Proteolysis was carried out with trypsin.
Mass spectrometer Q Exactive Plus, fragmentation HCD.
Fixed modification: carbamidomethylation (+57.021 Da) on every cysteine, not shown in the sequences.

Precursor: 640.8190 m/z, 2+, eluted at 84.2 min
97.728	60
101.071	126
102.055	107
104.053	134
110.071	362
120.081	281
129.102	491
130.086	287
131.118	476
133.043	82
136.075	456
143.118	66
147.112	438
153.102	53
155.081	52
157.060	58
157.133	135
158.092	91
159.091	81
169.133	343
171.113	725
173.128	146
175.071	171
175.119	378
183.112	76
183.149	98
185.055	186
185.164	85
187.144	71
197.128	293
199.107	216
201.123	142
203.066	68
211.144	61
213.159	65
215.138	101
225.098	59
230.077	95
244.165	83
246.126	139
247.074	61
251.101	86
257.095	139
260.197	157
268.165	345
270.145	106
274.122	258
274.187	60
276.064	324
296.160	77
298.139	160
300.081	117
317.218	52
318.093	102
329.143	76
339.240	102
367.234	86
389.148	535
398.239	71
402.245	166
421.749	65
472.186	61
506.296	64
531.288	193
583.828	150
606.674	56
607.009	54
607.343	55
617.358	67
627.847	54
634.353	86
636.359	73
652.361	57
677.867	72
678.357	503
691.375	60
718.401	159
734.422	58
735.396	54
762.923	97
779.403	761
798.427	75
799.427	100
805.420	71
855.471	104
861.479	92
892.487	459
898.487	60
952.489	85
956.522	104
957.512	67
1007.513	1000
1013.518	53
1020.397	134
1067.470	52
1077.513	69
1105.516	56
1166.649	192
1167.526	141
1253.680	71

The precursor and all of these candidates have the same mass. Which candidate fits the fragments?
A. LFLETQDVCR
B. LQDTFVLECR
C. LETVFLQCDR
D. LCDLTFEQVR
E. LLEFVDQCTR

Option D.

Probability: 99%
Fragment matches: immonium Q 101.071 | immonium E 102.055 | immonium F 120.081 | immonium C(cam) 133.043 | y1-NH3 158.092 | y1 175.119 | a2 246.126 | b2 274.122 | y2 274.187 | b3 389.148 | y3 402.245 | y4 531.288 | y5 678.357 | y6 779.403 | y7 892.487 | y8 1007.513